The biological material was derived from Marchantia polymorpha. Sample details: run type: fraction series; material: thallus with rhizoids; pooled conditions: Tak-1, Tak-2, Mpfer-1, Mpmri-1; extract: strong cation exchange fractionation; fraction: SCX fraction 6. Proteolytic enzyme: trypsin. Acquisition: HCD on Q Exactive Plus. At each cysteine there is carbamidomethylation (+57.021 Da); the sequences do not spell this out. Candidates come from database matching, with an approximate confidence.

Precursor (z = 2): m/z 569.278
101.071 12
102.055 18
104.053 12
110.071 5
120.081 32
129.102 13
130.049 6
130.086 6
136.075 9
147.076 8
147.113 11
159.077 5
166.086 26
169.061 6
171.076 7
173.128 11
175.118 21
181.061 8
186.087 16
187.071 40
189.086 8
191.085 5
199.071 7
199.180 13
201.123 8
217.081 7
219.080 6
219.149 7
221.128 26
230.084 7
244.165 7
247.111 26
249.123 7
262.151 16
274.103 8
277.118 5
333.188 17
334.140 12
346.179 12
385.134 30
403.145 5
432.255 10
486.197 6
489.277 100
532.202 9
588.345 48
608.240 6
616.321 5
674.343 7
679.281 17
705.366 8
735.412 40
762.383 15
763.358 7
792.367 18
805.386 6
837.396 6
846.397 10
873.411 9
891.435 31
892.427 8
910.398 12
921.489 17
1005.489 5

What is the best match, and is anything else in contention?
1) ESGEFVGVSAR, probability 99%

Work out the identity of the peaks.
175.118  y1 +R
333.188  y3 +SA
432.255  y4 +V
489.277  y5 +G
588.345  y6 +V
735.412  y7 +F
217.081  b2 +ES
274.103  b3 +G
403.145  b4 +E
199.071  b2-H2O
385.134  b4-H2O
532.202  b5-H2O
102.055  a1
189.086  a2
159.077  internal-SA
169.061  internal-GE-H2O
187.071  internal-GE
249.123  internal-EF-CO
277.118  internal-EF
334.140  internal-GEF
120.081  immonium F